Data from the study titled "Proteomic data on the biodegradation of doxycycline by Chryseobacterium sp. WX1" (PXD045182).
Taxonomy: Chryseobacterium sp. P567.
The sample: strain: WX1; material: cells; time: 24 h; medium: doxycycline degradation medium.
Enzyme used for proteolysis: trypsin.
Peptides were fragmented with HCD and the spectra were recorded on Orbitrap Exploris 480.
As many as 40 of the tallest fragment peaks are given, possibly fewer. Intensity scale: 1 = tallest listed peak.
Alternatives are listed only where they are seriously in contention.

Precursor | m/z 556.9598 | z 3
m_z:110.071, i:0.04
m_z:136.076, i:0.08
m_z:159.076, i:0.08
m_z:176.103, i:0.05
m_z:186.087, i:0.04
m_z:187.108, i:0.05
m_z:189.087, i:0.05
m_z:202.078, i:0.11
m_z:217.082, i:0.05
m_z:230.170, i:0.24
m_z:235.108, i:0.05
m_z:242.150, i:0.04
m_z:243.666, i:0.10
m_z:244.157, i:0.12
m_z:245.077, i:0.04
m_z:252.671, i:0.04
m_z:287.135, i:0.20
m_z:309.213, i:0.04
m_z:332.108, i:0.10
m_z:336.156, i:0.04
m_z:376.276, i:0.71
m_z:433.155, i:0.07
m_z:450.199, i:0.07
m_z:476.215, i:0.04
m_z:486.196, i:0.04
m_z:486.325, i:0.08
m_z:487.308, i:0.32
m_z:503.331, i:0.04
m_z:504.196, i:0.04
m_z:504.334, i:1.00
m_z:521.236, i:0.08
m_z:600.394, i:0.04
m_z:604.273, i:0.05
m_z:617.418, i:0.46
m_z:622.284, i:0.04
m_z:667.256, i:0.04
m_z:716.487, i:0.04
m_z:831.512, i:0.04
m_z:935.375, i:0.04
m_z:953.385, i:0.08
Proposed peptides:
1. TGQYATSEDVLQK[TMT6plex]: 0.99
Modified residues: a TMT 6/10/11-plex tag on K13
Theoretical neutral mass: 1667.8569 Da
Mass error: +0.4 ppm
Explained intensity: 89%
Bond coverage: 10 of 12
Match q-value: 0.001
Residues whose order the peaks leave open: T1-G2, S7-E8
Fragment ions: y_2 at 504.334 | y_1 at 376.276 | y_3 at 617.418 | y_2-17 at 487.308 | whole tag at 230.170 | b_3 at 287.135 | y_2-17^2 at 244.157 | int SED at 332.108 | b_5 at 521.236 | y_2-18 at 486.325 | b_2 at 159.076 | imm. Y at 136.076 | b_9 at 953.385 | int TSED at 433.155 | b_4 at 450.199 | int SE at 217.082 | int TS at 189.087 | int YA at 235.108 | b_6-18 at 604.273 | y_3^2 at 309.213 | b_9-18 at 935.375 | y_4 at 716.487 | b_6 at 622.284 | y_5 at 831.512 | int GQ at 186.087 | int ED at 245.077 | int YAT at 336.156 | y_2^2 at 252.671 | y_3-17 at 600.394 | int LQ at 242.150